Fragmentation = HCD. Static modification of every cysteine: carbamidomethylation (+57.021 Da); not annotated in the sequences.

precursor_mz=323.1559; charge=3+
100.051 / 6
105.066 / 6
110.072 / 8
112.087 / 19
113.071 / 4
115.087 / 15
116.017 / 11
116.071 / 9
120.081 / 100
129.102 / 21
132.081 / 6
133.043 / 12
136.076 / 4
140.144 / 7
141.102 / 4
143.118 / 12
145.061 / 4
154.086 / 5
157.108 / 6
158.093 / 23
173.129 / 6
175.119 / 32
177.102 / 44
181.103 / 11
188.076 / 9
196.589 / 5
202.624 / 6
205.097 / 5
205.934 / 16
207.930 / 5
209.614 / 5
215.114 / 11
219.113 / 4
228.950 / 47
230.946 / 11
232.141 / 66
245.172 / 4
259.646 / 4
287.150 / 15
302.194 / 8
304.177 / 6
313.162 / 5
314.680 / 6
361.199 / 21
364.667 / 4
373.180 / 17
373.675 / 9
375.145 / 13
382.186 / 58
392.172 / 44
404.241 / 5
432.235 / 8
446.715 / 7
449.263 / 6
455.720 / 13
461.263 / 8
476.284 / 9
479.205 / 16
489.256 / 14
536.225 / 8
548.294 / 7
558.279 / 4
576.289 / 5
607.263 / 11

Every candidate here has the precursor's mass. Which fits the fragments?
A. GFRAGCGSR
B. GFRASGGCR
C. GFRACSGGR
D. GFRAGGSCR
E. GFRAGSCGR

Choose E, GFRAGSCGR.

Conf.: 0.99
Peak assignments: 175.119 is y1, 232.141 is y2, 392.172 is y3, 196.589 is y3++, 479.205 is y4, 536.225 is y5, 607.263 is y6, 382.186 is y7++, 455.720 is y8++, 205.097 is b2, 361.199 is b3, 181.103 is b3++, 432.235 is b4, 489.256 is b5, 576.289 is b6, 157.108 is y1-H2O, 158.093 is y1-NH3, 215.114 is y2-NH3, 375.145 is y3-NH3, 188.076 is y3-NH3++, 373.180 is y7-H2O++, 373.675 is y7-NH3++, 446.715 is y8-H2O++, 558.279 is b6-H2O, 177.102 is a2, 404.241 is a4, 461.263 is a5, 548.294 is a6, 145.061 is internal GS, 304.177 is internal FR, 112.087 is immonium R-NH3, 120.081 is immonium F, 133.043 is immonium C(cam)